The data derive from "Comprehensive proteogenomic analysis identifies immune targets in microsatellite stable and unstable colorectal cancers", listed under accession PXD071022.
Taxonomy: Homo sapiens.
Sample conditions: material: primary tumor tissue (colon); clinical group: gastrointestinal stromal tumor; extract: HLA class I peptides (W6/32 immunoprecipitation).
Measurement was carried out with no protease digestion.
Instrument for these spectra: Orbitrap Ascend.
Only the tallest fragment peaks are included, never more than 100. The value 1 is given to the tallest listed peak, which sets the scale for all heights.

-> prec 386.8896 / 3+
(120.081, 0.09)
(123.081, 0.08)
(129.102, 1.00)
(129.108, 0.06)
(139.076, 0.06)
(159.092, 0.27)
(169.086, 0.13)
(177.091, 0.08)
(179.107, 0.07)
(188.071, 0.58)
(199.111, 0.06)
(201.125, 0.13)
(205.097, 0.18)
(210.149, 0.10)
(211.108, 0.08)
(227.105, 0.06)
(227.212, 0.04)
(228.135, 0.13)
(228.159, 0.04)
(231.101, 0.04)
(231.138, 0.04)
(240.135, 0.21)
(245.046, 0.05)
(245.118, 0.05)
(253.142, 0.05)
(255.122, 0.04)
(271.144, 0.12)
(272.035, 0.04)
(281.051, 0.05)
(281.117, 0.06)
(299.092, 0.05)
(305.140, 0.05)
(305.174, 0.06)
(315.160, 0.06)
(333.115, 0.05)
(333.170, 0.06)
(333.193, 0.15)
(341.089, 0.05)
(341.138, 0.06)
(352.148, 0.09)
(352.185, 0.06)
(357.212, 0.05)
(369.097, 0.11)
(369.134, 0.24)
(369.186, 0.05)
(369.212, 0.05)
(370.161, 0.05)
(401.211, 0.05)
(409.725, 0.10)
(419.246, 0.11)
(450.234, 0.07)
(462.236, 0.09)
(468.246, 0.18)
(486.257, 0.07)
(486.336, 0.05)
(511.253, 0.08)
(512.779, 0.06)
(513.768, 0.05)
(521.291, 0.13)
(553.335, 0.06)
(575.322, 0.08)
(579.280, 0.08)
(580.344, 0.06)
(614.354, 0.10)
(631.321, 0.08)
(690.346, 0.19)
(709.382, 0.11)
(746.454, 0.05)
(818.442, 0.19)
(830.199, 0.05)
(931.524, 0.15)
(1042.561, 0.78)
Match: VQLKDLEKW - high, 99%
Modified residues: none
Calculated mass: 1157.6445 Da
Precursor error: +2.2 ppm
Intensity explained: 33%
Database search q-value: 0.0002
Measured neutral mass: 1157.647 Da
Residues whose order the peaks leave open: V1-Q2
Peak assignments: 205.097 [y1], 333.193 [y2], 462.236 [y3], 575.322 [y4], 690.346 [y5], 818.442 [y6], 409.725 [y6(2+)], 931.524 [y7], 228.135 [b2], 401.211 [y6-NH3(2+)], 1042.561 [y8-NH3], 521.291 [y8-H2O(2+)], 211.108 [b2-NH3], 357.212 [int(LKD)], 486.257 [int(KDLE)], 159.092 [imm(W)]